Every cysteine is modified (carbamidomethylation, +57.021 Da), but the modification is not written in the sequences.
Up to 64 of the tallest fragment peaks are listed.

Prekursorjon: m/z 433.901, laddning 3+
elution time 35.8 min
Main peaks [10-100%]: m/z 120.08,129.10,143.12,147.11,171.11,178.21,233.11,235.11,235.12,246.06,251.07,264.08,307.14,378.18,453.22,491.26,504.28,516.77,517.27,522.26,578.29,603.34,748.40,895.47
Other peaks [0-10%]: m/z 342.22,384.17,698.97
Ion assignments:
147.11	y1 +K
307.14	y2 +C
378.18	y3 +A
491.26	y4 +I
578.29	y5 +S
748.40	y7 +AV
895.47	y8 +F
516.77	y9^2 +H
171.11	b2 +GI
129.10	y1-H2O
143.12	a2
235.12	int(PH)
453.22	int(PHFA)
120.08	immonium F
517.27	y9^2 iso1
Top hit: GIPHFAVSIACK
ID confidence: near certain, 99%
Calculated monoisotopic mass: 1298.6805 Da
Cleavages seen: 9 of 11
Observed mass: 1298.681 Da

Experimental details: Protease used: trypsin. The instrument in this experiment was Orbitrap Fusion Lumos; ions were fragmented by HCD.